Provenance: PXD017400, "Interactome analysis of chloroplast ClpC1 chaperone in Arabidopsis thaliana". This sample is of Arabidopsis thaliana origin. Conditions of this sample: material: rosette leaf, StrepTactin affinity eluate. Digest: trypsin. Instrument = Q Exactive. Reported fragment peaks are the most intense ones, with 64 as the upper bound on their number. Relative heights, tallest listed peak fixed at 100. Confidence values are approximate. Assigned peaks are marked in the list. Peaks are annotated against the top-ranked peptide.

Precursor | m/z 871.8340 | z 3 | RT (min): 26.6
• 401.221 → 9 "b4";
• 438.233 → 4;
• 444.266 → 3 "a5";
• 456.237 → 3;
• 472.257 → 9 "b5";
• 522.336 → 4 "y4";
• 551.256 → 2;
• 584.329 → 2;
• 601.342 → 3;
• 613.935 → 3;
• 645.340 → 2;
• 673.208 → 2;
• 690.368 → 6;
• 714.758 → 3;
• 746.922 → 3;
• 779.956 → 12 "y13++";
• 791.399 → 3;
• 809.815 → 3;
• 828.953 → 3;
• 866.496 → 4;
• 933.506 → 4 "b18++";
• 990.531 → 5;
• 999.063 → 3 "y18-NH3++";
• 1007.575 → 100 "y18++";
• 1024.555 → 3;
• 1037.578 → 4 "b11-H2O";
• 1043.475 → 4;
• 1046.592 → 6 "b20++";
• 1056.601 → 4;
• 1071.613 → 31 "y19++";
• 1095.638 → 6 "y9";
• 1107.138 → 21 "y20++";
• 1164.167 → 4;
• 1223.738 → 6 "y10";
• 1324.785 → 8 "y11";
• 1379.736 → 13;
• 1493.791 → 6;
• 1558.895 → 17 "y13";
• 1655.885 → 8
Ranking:
- GMVLAKPGSITPHTKFEAIIYVLK (strong, 90%)
Modified residues: none | Formula: C123H201N29O31S | Calculated monoisotopic mass: 2612.4764 Da | Bond coverage: 9 of 23 | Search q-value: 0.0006 | Neutral mass: 2612.480 Da | Order not fixed by the main ion series: G1-L4, P7-T11, P12-H13, F16-A18, Y21-K24